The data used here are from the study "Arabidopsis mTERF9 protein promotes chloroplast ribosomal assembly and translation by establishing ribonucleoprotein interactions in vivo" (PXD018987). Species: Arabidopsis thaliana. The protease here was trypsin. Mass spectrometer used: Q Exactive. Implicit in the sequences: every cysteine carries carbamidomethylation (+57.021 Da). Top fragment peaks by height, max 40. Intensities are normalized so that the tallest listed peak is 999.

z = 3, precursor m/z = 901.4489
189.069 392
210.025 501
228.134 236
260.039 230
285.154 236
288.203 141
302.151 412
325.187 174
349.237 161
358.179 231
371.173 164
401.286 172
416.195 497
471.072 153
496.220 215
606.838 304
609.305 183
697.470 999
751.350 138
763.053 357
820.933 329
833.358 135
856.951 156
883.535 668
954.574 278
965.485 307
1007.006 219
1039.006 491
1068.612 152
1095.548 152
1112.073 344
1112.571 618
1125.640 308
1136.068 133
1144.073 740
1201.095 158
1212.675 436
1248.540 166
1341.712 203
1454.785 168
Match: MGINPIM(+15.99)MSAGELESGNAGEPAKLIR
Conf.: 85%
Alternative assignments: MGINPIMM(+15.99)SAGELESGNAGEPAKLIR (15%)
The doubt is over which residue is modified.
PTMs: oxidation on M7 | Molecular formula: C113H192N32O38S3 | Calculated monoisotopic mass: 2701.3237 Da | Precursor error: +0.4 ppm | Intensity explained: 84% | Cleavages seen: 17 of 25 | Neutral mass: 2701.325 Da | Residues the ladder does not order: M1-G2, M8-A10, G11-E12, G19-E20, P21-K23, I25-R26
Matched peaks under the best match: 288.203 y2+, 401.286 y3+, 697.470 y6+, 349.237 y6++, 883.535 y8+, 954.574 y9+, 1068.612 y10+, 1125.640 y11+, 1212.675 y12+, 606.838 y12++, 1341.712 y13+, 1454.785 y14+, 820.933 y16++, 965.485 y19++, 1039.006 y20++, 1095.548 y21++, 1144.073 y22++, 1201.095 y23++, 189.069 b2+, 302.151 b3+, 416.195 b4+, 1248.540 b12+, 1007.006 y20-CH4SO++, 1112.073 y22-CH4SO++, 496.220 b5-NH3+, 609.305 b6-NH3+, 228.134 int IN, 285.154 int GIN, 325.187 int INP, 358.179 int PIM(+15.99), 1112.571 y22-CH4SO++ iso1